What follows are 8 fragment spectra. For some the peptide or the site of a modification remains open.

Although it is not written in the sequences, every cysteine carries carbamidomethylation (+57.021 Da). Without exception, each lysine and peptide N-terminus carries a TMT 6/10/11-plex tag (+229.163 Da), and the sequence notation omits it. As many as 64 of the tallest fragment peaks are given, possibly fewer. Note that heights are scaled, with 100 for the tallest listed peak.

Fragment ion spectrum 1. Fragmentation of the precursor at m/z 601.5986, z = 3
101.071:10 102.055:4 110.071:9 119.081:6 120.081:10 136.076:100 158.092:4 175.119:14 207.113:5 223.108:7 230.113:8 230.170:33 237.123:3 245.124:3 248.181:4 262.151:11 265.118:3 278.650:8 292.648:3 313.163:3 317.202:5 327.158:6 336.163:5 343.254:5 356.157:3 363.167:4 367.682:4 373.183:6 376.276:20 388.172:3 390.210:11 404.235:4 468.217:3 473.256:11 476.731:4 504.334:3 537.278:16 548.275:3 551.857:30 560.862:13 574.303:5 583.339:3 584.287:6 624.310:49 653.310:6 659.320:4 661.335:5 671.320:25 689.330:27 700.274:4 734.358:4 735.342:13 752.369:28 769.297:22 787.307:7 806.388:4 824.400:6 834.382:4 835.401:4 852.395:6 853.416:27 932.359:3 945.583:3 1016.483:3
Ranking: {"SSS[+79.9663]ESYTQSFQSR": "95%"}
Modified residues: phosphorylation on S3
Source protein: Phosphatidylinositol 4-kinase type 2-alpha (Pi4k2a, Q99M64)
Explained peaks: 175.119 y1, 262.151 y2, 390.210 y3, 537.278 y4, 624.310 y5, 752.369 y6, 853.416 y7, 1016.483 y8, 317.202 b1, 404.235 b2, 700.274 b4, 787.307 b5, 158.092 y1-NH3, 245.124 y2-NH3, 373.183 y3-NH3, 734.358 y6-H2O, 735.342 y6-NH3, 367.682 y6-H2O 2+, 835.401 y7-H2O, 473.256 b3-H3PO4, 689.330 b5-H3PO4, 769.297 b5-H2O, 852.395 b6-H3PO4, 932.359 b6-H2O, 230.113 int. TQ, 237.123 int. YT-CO, 265.118 int. YT, 363.167 int. QSF, 101.071 imm. Q, 102.055 imm. E, 120.081 imm. F, 136.076 imm. Y, 230.170 intact tag

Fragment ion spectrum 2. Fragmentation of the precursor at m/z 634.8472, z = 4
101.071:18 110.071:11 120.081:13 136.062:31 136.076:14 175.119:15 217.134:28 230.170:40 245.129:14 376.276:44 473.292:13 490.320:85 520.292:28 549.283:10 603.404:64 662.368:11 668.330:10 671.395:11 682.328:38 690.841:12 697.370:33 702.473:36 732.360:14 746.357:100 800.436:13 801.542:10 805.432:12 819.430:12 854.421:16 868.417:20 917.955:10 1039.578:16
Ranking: {"GVLADRES[+79.9663]PEQPFVVLNK": "90%"}
Modified residues: phosphorylation on S8
Source protein: Caspase recruitment domain-containing protein 9 (Card9, Q9EPY0)
Explained peaks: 376.276 y1, 490.320 y2, 603.404 y3, 702.473 y4, 801.542 y5, 682.328 b10 2+, 746.357 b11 2+, 868.417 b13 2+, 917.955 b14 2+, 473.292 y2-NH3, 1039.578 b8-H3PO4, 520.292 b8-H3PO4 2+, 697.370 b11-H3PO4 2+, 819.430 b13-H3PO4 2+, 217.134 int. PF-CO, 245.129 int. PF, 101.071 imm. Q, 120.081 imm. F, 230.170 intact tag

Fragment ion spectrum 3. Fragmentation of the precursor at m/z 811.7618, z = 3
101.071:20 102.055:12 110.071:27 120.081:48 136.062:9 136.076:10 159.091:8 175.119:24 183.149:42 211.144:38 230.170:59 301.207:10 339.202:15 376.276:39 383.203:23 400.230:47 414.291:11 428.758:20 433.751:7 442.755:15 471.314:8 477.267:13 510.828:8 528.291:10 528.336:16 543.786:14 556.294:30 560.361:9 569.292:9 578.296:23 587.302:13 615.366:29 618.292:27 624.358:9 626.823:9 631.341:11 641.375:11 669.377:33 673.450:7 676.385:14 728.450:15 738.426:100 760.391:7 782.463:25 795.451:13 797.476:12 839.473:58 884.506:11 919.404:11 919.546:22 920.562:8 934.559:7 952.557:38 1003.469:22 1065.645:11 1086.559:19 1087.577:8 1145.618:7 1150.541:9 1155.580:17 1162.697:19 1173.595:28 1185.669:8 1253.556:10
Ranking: {"ALGGSLS[+79.9663]SSDSPLLTPLQPGAR": "70%", "ALGGSLSS[+79.9663]SDSPLLTPLQPGAR": "25%"}
Source protein: Potassium/sodium hyperpolarization-activated cyclic nucleotide-gated channel 4 (Hcn4, Q9JKA7)
Explained peaks (top candidate): 175.119 y1, 400.230 y4, 528.291 y5, 641.375 y6, 738.426 y7, 839.473 y8, 952.557 y9, 1065.645 y10, 1162.697 y11, 301.207 b1, 414.291 b2, 471.314 b3, 528.336 b4, 615.366 b5, 728.450 b6, 383.203 y4-NH3, 797.476 b7-H3PO4, 884.506 b8-H3PO4, 1086.559 b10-H3PO4, 1173.595 b11-H3PO4, 1253.556 b11-H2O, 183.149 int. PL-CO, 211.144 int. PL, 339.202 int. PLQ, 101.071 imm. Q, 230.170 intact tag

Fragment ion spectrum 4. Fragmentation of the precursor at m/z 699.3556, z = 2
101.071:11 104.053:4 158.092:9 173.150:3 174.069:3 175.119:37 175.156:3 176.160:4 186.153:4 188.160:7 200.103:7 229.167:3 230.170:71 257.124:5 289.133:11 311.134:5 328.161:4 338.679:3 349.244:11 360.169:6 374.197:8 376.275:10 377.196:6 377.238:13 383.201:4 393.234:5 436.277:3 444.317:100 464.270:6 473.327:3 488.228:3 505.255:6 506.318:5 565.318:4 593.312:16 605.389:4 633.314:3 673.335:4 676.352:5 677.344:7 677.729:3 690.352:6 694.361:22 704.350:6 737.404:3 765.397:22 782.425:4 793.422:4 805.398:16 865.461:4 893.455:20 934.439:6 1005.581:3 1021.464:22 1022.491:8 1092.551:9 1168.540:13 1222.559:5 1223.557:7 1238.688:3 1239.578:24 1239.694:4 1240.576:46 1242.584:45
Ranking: {"FSETAQQAMR": "99%"}
Modified residues: only the fixed ones
Source protein: Lysosomal alpha-glucosidase (Gaa, Q6P7A9)
Explained peaks: 175.119 y1, 377.196 y3, 505.255 y4, 633.314 y5, 704.350 y6, 805.398 y7, 934.439 y8, 1021.464 y9, 377.238 b1, 464.270 b2, 593.312 b3, 694.361 b4, 765.397 b5, 893.455 b6, 1092.551 b8, 158.092 y1-NH3, 289.133 y2-NH3, 360.169 y3-NH3, 488.228 y4-NH3, 676.352 b4-H2O, 349.244 a1, 436.277 a2, 565.318 a3, 737.404 a5, 865.461 a6, 690.352 precursor-H2O 2+, 328.161 int. AQQ, 101.071 imm. Q, 104.053 imm. M, 230.170 intact tag

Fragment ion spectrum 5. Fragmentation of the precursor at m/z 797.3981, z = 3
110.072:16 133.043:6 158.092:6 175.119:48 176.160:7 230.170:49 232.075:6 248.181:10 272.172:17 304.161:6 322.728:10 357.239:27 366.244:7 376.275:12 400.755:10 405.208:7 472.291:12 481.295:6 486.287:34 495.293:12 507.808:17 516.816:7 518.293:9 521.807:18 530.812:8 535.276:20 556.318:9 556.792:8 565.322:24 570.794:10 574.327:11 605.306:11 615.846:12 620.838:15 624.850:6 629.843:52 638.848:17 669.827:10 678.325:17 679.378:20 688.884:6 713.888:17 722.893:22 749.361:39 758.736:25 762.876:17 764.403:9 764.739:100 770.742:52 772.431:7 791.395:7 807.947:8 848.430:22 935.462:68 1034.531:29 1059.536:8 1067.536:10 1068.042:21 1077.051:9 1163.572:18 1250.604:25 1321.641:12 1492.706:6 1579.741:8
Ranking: {"KGS[+79.9663]SGNASEVSVACLTER": "80%", "KGSS[+79.9663]GNASEVSVACLTER": "20%"}
Source protein: Cytospin-A (Specc1l, Q2KN99)
Explained peaks (top candidate): 175.119 y1, 304.161 y2, 405.208 y3, 518.293 y4, 678.325 y5, 749.361 y6, 848.430 y7, 935.462 y8, 1034.531 y9, 1163.572 y10, 1250.604 y11, 1321.641 y12, 1492.706 y14, 1579.741 y15, 322.728 b2 2+, 535.276 b6 2+, 570.794 b7 2+, 158.092 y1-NH3, 357.239 b3-H3PO4 2+, 400.755 b4-H3PO4 2+, 486.287 b6-H3PO4 2+, 521.807 b7-H3PO4 2+, 565.322 b8-H3PO4 2+, 605.306 b8-H2O 2+, 629.843 b9-H3PO4 2+, 669.827 b9-H2O 2+, 679.378 b10-H3PO4 2+, 722.893 b11-H3PO4 2+, 762.876 b11-H2O 2+, 772.431 b12-H3PO4 2+, 807.947 b13-H3PO4 2+, 764.739 precursor-H3PO4 3+, 791.395 precursor-H2O 3+, 232.075 int. AC, 133.043 imm. C(cam), 230.170 intact tag

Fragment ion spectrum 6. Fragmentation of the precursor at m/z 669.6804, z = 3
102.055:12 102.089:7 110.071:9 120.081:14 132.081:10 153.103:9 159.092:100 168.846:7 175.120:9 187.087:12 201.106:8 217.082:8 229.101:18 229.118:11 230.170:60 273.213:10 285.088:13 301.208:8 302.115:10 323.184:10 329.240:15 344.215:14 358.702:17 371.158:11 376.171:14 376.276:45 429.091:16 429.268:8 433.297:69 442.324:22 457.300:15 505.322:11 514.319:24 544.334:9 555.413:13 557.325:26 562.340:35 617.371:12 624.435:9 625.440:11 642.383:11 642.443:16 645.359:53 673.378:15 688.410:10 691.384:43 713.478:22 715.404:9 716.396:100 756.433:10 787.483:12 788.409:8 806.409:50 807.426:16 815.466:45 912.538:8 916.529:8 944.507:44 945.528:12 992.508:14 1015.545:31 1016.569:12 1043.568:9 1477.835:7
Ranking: {"NLGMAVEAWDEEGK": "99%"}
Modified residues: only the fixed ones
Source protein: Acetoacetyl-CoA synthetase (Aacs, Q9JMI1)
Explained peaks: 376.276 y1, 433.297 y2, 562.340 y3, 691.384 y4, 806.409 y5, 344.215 b1, 457.300 b2, 514.319 b3, 645.359 b4, 716.396 b5, 815.466 b6, 944.507 b7, 1015.545 b8, 544.334 y3-H2O, 673.378 y4-H2O, 229.118 int. VE, 302.115 int. WD, 102.055 imm. E, 159.092 imm. W, 230.170 intact tag

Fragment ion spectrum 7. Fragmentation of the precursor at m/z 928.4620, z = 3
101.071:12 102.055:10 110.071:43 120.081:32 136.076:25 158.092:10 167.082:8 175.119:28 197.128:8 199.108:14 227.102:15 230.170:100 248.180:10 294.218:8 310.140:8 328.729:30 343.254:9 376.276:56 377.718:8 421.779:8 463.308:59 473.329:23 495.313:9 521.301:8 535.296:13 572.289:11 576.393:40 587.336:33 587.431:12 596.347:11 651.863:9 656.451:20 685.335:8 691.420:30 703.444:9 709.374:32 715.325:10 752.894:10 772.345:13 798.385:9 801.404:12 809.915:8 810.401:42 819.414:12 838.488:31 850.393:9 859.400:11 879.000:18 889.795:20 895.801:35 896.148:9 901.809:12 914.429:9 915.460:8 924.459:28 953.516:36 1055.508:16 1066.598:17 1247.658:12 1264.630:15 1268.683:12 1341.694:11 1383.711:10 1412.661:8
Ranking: {"KS[+79.9663]PAFSDEDSDLDFDISK": "95%"}
Modified residues: phosphorylation on S2
Explained peaks: 376.276 y1, 463.308 y2, 576.393 y3, 691.420 y4, 838.488 y5, 953.516 y6, 1066.598 y7, 587.431 b1, 294.218 b1 2+, 377.718 b2 2+, 535.296 b5 2+, 656.451 b2-H3PO4, 328.729 b2-H3PO4 2+, 587.336 b7-H3PO4 2+, 651.863 b8-H3PO4 2+, 709.374 b9-H3PO4 2+, 752.894 b10-H3PO4 2+, 810.401 b11-H3PO4 2+, 850.393 b11-H2O 2+, 924.459 b13-H3PO4 2+, 1055.508 b15-H3PO4 2+, 895.801 precursor-H3PO4 3+, 102.055 imm. E, 120.081 imm. F, 230.170 intact tag

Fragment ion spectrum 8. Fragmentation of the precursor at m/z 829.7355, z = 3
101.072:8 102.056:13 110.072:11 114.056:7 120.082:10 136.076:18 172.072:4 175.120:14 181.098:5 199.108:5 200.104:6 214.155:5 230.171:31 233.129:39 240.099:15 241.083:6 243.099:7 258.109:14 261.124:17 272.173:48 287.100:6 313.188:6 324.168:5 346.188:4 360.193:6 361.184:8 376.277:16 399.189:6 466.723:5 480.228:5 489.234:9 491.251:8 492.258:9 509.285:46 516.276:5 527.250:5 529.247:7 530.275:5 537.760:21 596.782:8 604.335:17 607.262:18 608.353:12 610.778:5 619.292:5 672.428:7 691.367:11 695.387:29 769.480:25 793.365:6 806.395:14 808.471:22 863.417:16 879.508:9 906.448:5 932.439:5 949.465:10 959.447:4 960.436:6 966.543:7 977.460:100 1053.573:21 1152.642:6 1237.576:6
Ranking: {"TCLSDGNPYVSSALSVPAS[+79.9663]PR": "99%"}
Modified residues: phosphorylation on S19
Explained peaks: 175.120 y1, 272.173 y2, 607.262 y5, 793.365 y7, 906.448 y8, 491.251 b2, 604.335 b3, 691.367 b4, 806.395 b5, 863.417 b6, 977.460 b7, 1237.576 b9, 509.285 y5-H3PO4, 608.353 y6-H3PO4, 695.387 y7-H3PO4, 808.471 y8-H3PO4, 879.508 y9-H3PO4, 966.543 y10-H3PO4, 1053.573 y11-H3PO4, 1152.642 y12-H3PO4, 959.447 b7-H2O, 960.436 b7-NH3, 949.465 a7, 172.072 int. GN, 233.129 int. PY-CO, 261.124 int. PY, 287.100 int. DGN, 360.193 int. PYV, 136.076 imm. Y, 230.171 intact tag

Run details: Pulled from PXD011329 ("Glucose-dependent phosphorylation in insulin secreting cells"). The sample derives from Rattus norvegicus. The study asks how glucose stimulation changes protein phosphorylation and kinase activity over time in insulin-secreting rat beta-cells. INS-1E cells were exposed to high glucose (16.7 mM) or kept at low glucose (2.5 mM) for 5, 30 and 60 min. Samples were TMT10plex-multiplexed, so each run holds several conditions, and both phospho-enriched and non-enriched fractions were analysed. RIPA lysis, TCEP reduction, iodoacetamide alkylation, methanol/chloroform precipitation, trypsin/LysC digestion, TMT10plex labelling and pooling, TiO2 phosphopeptide enrichment; nano RP-LC MS/MS on an LTQ Orbitrap Elite with C18 PepMap columns. Enzyme used for proteolysis: trypsin. Instrument | LTQ Orbitrap Elite.